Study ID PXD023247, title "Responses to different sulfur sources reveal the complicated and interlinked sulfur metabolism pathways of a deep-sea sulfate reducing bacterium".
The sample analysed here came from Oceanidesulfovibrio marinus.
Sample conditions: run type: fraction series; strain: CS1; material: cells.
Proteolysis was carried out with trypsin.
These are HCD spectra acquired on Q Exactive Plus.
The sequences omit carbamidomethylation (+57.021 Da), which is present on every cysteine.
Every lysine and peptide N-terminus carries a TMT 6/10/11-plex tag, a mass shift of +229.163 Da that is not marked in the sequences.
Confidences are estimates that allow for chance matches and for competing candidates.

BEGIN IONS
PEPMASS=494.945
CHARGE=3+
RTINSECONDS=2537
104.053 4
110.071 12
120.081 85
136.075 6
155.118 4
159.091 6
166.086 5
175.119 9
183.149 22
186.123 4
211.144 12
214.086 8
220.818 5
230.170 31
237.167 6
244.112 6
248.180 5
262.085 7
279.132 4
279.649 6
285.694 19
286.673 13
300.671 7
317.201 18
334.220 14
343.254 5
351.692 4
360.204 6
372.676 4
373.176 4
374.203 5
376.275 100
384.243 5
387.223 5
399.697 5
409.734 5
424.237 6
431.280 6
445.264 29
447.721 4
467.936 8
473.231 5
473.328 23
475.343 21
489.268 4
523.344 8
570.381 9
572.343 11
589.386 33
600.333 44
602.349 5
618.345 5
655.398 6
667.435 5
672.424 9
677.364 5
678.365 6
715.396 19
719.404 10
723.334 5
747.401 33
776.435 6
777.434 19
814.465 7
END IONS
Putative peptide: SPWFM(ox)NVK, 0.99
Mods: oxidation on M5 | Calculated mass: 1481.8107 Da | Intensity explained: 52% | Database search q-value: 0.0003 | Residues the ladder does not order: P2-W3
Peak assignments:
376.275,y1
120.081,immonium F
600.333,b3
747.401,b4
589.386,y3
230.170,tag ion
475.343,y2
317.201,b1
572.343,a3
719.404,a4
672.424,y4-CH4SO
262.085,internal M(ox)N
159.091,immonium W
360.204,y4-NH3^2
104.053,immonium M
489.268,prec-NH3^3
Another precursor seems to contribute: IGWEVPPPK [z=3] - y2 473.328, y3 570.381, y4 667.435, b4 715.396, b5 814.465